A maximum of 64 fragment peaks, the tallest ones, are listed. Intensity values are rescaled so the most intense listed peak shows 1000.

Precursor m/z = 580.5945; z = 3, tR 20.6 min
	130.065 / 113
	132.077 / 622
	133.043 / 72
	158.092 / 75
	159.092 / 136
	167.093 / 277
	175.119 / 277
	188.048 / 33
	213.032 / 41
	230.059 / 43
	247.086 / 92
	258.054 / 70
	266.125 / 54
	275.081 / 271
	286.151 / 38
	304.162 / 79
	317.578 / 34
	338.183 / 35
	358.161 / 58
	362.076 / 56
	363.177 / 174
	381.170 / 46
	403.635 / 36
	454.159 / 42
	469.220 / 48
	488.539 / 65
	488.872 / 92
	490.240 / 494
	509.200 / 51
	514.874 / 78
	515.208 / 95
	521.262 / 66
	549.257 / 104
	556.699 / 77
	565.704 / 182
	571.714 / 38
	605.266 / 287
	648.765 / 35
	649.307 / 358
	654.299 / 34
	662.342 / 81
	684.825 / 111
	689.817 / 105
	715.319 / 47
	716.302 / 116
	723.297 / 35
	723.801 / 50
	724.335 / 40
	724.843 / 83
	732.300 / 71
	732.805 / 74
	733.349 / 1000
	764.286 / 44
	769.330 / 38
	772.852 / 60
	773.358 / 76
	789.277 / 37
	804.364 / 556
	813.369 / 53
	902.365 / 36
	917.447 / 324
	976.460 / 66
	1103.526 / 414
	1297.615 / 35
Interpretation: NC[Carbamidomethyl]PAH[Carbamidomethyl]WLAQDWER [high]
Chemical formula: C76H106N24O22S; Calculated monoisotopic mass: 1738.7634 Da; Mass error: -1.0 ppm; Backbone bonds with an ion: 11 of 12; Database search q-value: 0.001; Source protein: ADAMTS-like protein 2 (Adamtsl2, Q7TSK7); Taxon: Mus musculus; Observed mass: 1738.762 Da; Order not fixed by the main ion series: A8-Q9
Ions assigned: 133.043 imm(C(cam)), 158.092 y(1)-NH3, 159.092 imm(W), 175.119 y(1), 247.086 a(2), 258.054 b(2)-NH3, 266.125 int AH[Carbamidomethyl], 275.081 b(2), 286.151 y(2)-H2O, 304.162 y(2), 358.161 y(5)-H2O++, 363.177 int PAH[Carbamidomethyl], 381.170 int H[Carbamidomethyl]W, 490.240 y(3), 549.257 int PAH[Carbamidomethyl]W, 605.266 y(4), 649.307 y(9)++, 662.342 int PAH[Carbamidomethyl]WL, 684.825 y(10)++, 715.319 y(5)-H2O, 716.302 y(5)-NH3, 724.843 y(11)-NH3++, 733.349 y(11)++, 804.364 y(6), 813.369 y(12)++, 917.447 y(7), 1103.526 y(8), 1297.615 y(9)

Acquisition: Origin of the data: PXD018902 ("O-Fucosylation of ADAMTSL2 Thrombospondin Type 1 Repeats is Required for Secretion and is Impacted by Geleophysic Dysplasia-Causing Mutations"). Sample origin: Mus musculus. Sample details: strain: HEK293T (expression host); material: purified recombinant ADAMTSL2-Myc-6xHis protein. Proteolysis was carried out with trypsin. Fragmentation by HCD; spectra measured on Q Exactive.